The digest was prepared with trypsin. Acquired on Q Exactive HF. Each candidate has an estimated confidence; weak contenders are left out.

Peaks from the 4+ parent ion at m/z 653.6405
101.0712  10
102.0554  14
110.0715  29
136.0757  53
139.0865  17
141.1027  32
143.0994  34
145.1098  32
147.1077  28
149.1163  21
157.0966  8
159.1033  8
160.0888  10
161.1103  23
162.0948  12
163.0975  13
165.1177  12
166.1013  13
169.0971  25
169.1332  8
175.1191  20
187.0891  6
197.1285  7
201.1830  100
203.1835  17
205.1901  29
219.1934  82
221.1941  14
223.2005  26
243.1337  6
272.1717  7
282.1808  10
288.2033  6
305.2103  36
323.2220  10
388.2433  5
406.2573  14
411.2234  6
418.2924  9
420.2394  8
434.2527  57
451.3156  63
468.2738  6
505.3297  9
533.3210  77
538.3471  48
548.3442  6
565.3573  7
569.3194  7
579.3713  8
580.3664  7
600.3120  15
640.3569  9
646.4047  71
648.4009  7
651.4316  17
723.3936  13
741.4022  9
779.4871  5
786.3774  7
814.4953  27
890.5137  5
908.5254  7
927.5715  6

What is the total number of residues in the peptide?
The peptide is 15 residues long.

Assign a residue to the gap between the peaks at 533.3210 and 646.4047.
Observed difference: 113.0837. Matching residue: leucine or isoleucine (L/I). Residue mass: 113.0841.

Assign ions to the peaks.
* 101.0712 = immonium Q
* 102.0554 = immonium E
* 282.1808 = int. LPA
* 305.2103 = whole tag
* 406.2573 = a(1)
* 411.2234 = int. PALE
* 434.2527 = b(1)
* 451.3156 = y(1)
* 505.3297 = a(2)
* 533.3210 = b(2)
* 538.3471 = y(2)
* 646.4047 = b(3)
* 651.4316 = y(3)
* 779.4871 = y(4)
* 814.4953 = b(5)
* 890.5137 = y(5)-H2O
* 908.5254 = y(5)
* 927.5715 = b(6)

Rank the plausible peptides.
- [+304.2054]-EVLPALETNK[+304.2054]EQISK[+304.2054]: 99%

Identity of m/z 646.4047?
The ion observed at m/z 646.4047 is b(3). It represents the first 3 residues (EVL), charge 1+.

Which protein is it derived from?
Prefoldin subunit 2 (A0A3Q1I0W0), residues 105 to 119.

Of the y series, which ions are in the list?
y1, y2, y3, y4 and y5.

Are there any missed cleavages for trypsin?
It contains 1, located after K10.